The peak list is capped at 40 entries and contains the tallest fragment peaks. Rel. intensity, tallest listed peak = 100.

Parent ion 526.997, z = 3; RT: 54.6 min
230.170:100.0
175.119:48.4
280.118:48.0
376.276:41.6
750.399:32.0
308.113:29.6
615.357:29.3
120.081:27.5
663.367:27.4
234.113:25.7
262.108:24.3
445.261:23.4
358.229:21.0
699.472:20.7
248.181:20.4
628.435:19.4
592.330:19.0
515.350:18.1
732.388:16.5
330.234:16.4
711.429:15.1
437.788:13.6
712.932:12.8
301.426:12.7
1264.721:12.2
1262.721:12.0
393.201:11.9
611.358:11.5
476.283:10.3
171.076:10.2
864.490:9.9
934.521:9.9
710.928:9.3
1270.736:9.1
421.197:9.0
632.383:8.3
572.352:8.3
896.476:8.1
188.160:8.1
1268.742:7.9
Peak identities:
- 376.276: y1
- 358.229: b1
- 445.261: b2
- 592.330: b3
- 663.367: b4
- 750.399: b5
- 934.521: b7
- 515.350: y2-NH3
- 628.435: y3-NH3
- 699.472: y4-NH3
- 732.388: b5-H2O
- 330.234: a1
- 120.081: imm. F
- 230.170: whole tag
Proposed peptide: [+229.1629]-QSFASLALRK[+229.1629]
Match probability: 99%
PTMs: a TMT 6/10/11-plex tag on the N-terminus and a TMT 6/10/11-plex tag on K10 | Bond coverage: 7 of 9 | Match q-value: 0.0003 | Organism: Mus musculus | Measured neutral mass: 1577.969 Da

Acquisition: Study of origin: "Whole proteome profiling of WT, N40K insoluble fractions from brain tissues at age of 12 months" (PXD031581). Sampled organism(s): Mus musculus. Experimental condition: run type: fraction series; material: hippocampus; time: 12 months of age; extract: RIPA-insoluble fraction (8 M urea, 2% SDS); tmt mix: wild type and N40K transgenic; fraction: 34. The digestion used trypsin. Data were collected with HCD fragmentation on Q Exactive HF.